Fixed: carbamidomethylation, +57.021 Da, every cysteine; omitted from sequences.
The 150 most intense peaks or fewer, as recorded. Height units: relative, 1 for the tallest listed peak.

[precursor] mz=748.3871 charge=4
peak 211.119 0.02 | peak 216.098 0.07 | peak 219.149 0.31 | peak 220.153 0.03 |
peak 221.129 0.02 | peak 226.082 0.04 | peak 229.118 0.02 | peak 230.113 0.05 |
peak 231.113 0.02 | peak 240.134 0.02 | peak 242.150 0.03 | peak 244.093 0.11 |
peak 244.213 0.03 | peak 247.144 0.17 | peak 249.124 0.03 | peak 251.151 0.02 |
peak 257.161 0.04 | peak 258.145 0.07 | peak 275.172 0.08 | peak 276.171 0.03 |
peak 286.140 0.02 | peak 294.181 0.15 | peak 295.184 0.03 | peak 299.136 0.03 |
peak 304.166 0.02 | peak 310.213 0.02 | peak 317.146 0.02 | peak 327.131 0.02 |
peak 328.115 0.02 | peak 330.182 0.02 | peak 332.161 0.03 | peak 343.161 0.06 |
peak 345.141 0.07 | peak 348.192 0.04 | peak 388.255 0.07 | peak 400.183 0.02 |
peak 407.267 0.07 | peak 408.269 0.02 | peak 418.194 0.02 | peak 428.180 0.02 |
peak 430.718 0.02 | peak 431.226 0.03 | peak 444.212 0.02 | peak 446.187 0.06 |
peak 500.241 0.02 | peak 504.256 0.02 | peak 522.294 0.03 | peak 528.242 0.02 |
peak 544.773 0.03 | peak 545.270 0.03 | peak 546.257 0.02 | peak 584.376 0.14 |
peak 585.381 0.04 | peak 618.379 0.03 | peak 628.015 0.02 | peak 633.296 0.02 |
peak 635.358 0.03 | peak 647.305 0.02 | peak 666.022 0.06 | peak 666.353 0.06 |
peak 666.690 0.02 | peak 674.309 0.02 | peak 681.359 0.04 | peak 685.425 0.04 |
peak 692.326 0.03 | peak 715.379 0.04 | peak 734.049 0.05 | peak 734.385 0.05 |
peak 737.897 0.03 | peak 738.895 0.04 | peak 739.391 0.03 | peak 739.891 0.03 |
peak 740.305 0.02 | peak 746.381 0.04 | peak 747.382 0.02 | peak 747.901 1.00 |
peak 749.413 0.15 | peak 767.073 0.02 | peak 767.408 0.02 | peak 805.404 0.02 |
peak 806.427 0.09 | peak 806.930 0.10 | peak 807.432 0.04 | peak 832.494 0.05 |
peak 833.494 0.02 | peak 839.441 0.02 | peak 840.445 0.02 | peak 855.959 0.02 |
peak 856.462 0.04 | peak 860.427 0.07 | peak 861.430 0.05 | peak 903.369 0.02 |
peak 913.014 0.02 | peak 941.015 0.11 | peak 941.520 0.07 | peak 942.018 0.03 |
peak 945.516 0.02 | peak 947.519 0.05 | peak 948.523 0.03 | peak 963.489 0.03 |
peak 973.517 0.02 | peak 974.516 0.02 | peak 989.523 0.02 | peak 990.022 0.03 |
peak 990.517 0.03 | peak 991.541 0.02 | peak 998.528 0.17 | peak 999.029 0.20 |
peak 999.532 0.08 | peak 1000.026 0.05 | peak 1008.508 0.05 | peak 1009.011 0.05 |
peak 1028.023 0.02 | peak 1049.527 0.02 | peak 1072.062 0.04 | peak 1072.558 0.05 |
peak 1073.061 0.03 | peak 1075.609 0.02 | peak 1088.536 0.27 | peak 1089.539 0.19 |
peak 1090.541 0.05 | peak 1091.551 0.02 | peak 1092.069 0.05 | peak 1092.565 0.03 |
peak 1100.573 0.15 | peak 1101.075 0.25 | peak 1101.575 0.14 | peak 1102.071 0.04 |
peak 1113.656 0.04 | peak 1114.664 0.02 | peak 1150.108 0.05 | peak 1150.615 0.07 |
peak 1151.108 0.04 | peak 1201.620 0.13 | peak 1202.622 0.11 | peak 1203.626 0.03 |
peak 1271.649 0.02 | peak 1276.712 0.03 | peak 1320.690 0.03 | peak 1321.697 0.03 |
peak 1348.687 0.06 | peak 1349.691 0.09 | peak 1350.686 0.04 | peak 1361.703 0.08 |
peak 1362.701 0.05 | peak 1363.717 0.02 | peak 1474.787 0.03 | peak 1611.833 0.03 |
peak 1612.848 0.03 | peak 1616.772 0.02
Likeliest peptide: VFTTNEVGFN[+0.9840]GLVHIGNDKDFTPVIQK [confident]
Theoretical neutral mass: 2989.5185 Da
Precursor error: +0.3 ppm
Matched intensity: 56%
Protein: Hydroxylamine reductase, putative (EHI_004600, A0A8U0WP49)
Protein's organism: Entamoeba histolytica
Neutral mass: 2989.519 Da
Order not fixed by the main ion series: V1-F2, N5-E6, G11-L12, G16-D18, P23-V24, Q26-K27
Interpreted peaks: internal TN 216.098, a2 219.149, a2+i 220.153, internal FT-CO 221.129, internal NE-H2O 226.082, internal EV 229.118, internal FT-H2O 231.113, internal IQ 242.150, internal NE 244.093, b2 247.144, internal FT 249.124, internal HI 251.151, y2-H2O 257.161, y2-NH3 258.145, y2 275.172, internal EVG 286.140, internal TTN-H2O 299.136, internal VGF 304.166, internal PVI 310.213, internal TTN 317.146, internal TNE-H2O 327.131, b3-H2O 330.182, internal NEV 343.161, internal TNE 345.141, b3 348.192, y3 388.255, internal NEVG 400.183, b4-H2O 431.226, internal TNEV 444.212, internal TTNE 446.187, b5-H2O 545.270, b5-NH3 546.257, y5 584.376, y5+i 585.381, y18³⁺ 666.022, y18³⁺+i 666.353, y18³⁺+2i 666.690, b6-H2O 674.309, y12²⁺ 681.359, y6 685.425, b6 692.326, y20³⁺ 734.049, y20³⁺+i 734.385, y13²⁺ 737.897, y21³⁺ 767.073, y21³⁺+i 767.408, y14²⁺ 806.427, y14²⁺+i 806.930, y14²⁺+2i 807.432, y7 832.494, y7+i 833.494, y15²⁺ 855.959, y15²⁺+i 856.462, y17²⁺ 941.015, y17²⁺+i 941.520, y17²⁺+2i 942.018, y8 947.519, y8+i 948.523, y18-H2O²⁺ 989.523, y18-H2O²⁺+i 990.022, y18-H2O²⁺+2i 990.517, y18²⁺ 998.528, y18²⁺+i 999.029, y18²⁺+2i 999.532, y18²⁺+3i 1000.026, y19²⁺ 1072.062, y19²⁺+i 1072.558, y19²⁺+2i 1073.061, y9 1075.609, y20-NH3²⁺ 1092.069, y20-NH3²⁺+i 1092.565, y20²⁺ 1100.573, y20²⁺+i 1101.075, y20²⁺+2i 1101.575, y20²⁺+3i 1102.071, y21²⁺ 1150.108, y21²⁺+i 1150.615, y21²⁺+2i 1151.108, y23²⁺ 1271.649, b25-H2O²⁺ 1349.691, y12 1361.703, y12+i 1362.701, y13 1474.787

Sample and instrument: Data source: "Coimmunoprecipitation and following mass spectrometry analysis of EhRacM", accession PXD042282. This sample is of Entamoeba histolytica HM-1:IMSS origin. The sample: strain: HM-1:IMSS; material: trophozoites; genotype: HA-EhRacM overexpression; treatment: DSP crosslinking; medium: BIS medium; extract: anti-HA co-immunoprecipitation eluate. Peptides were produced with trypsin as the protease. Mass spectrometer used: Orbitrap Fusion Lumos.